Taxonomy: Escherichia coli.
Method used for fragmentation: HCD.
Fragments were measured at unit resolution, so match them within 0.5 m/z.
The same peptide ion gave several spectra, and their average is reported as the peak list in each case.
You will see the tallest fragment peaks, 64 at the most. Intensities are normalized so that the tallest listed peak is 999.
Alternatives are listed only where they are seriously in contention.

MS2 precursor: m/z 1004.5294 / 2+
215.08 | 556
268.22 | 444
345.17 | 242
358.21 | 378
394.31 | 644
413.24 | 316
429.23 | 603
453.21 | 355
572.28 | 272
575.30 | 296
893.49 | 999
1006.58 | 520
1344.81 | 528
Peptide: FADVAC[+57.0215]AGPLLAAELDAL[+6.0201]GK (prob. 60%)
Annotation:
215.08 | 556 [unassigned]
268.22 | 444 [unassigned]
345.17 | 242 [unassigned]
358.21 | 378 [unassigned]
394.31 | 644 [y4+]
413.24 | 316 [unassigned]
429.23 | 603 [unassigned]
453.21 | 355 [unassigned]
572.28 | 272 [unassigned]
575.30 | 296 [unassigned]
893.49 | 999 [y9+]
1006.58 | 520 [y10+]
1344.81 | 528 [y14+]